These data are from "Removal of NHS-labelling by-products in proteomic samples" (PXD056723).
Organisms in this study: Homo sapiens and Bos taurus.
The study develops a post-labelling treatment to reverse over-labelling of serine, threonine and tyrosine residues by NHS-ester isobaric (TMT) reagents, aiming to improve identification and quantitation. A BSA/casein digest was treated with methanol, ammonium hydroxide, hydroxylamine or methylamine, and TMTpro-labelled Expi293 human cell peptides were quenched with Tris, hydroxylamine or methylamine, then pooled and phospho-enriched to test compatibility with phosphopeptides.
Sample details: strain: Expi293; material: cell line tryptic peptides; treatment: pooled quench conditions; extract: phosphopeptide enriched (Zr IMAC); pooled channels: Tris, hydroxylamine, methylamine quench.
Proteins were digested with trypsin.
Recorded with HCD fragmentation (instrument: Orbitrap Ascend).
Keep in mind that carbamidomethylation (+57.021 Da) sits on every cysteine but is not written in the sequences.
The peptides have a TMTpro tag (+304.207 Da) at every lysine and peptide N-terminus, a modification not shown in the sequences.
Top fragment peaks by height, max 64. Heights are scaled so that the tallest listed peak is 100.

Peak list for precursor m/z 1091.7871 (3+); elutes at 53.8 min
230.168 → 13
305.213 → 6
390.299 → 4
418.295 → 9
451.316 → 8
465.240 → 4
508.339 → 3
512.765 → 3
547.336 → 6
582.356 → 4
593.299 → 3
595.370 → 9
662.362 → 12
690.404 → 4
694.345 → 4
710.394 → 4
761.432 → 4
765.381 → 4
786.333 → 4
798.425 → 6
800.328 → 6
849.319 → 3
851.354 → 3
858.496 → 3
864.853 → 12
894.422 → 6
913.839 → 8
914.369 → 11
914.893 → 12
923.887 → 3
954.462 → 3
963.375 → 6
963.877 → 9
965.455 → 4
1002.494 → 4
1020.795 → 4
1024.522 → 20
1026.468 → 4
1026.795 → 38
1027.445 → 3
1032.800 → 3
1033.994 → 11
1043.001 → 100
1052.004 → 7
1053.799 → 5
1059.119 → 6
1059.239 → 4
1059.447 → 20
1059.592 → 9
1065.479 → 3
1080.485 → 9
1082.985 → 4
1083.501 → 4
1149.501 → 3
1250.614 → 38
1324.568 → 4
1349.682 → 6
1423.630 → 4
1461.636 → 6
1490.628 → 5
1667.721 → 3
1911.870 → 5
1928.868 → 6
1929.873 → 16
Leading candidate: CQTAEADS(+79.97)ES(+79.97)DHEVPEPESEMK 99%
PTMs: phosphorylation on S8 and phosphorylation on S10; Theoretical neutral mass: 3272.3425 Da; Matched intensity: 33%; Cleavages seen: 13 of 21; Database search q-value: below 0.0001; From protein: Condensin complex subunit 3 (NCAPG, Q9BPX3); Residues: 966-987; Taxon: Homo sapiens; Observed mass: 3272.339 Da; Order not fixed by the main ion series: S8-E13, P15-E16, P17-E18, S19-E20
Peak identities:
y1	451.316
y2	582.356
y4	798.425
y6	1024.522
y6++	512.765
y8	1250.614
y9	1349.682
b1	465.240
b2	593.299
b3	694.345
b4	765.381
b5	894.422
b6	965.455
b7	1080.485
y14-H3PO4	1928.868
b8-H3PO4	1149.501
b12-H3PO4++	849.319
b13-H3PO4++	913.839
b14-H3PO4++	963.375
parent-H3PO4+++	1059.119
cleaved tag	305.213
b14-H3PO4++ M+1	963.877
parent-H3PO4+++ M+1	1059.447